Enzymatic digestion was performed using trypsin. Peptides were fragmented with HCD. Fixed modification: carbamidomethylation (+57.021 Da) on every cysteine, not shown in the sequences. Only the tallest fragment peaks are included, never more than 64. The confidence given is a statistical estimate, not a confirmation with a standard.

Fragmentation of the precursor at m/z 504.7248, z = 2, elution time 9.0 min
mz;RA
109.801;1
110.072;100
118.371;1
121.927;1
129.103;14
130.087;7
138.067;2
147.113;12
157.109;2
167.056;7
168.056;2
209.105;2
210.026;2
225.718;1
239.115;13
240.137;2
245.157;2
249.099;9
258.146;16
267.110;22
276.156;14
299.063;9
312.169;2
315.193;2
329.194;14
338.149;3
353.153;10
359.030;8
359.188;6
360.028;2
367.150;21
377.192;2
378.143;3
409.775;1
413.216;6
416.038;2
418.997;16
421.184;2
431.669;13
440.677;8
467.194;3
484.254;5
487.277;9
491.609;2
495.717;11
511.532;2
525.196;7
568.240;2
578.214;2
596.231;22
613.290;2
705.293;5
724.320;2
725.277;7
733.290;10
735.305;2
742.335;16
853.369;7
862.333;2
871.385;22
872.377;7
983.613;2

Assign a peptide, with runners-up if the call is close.
HEEEAHEK (confident)

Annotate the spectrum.
- 110.072: immonium H
- 267.110: b2
- 871.385: y7
- 596.231: b5
- 367.150: b6^2
- 742.335: y6
- 258.146: y2-18
- 276.156: y2
- 129.103: y1-18
- 239.115: a2
- 431.669: b7^2
- 147.113: y1
- 495.717: prec-18^2
- 733.290: b6
- 249.099: b2-18
- 853.369: y7-18
- 525.196: b4
- 130.087: y1-17
- 413.216: y3
- 484.254: y4
- 705.293: a6
- 378.143: b3-18
- 338.149: internal-EAH
- 862.333: b7
- 568.240: a5
- 724.320: y6-18
- 209.105: internal-AH
- 613.290: y5
- 578.214: b5-18

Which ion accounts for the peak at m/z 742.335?
The peak at m/z 742.335 belongs to y6, i.e. the last 6 residues (EEAHEK), charge 1+.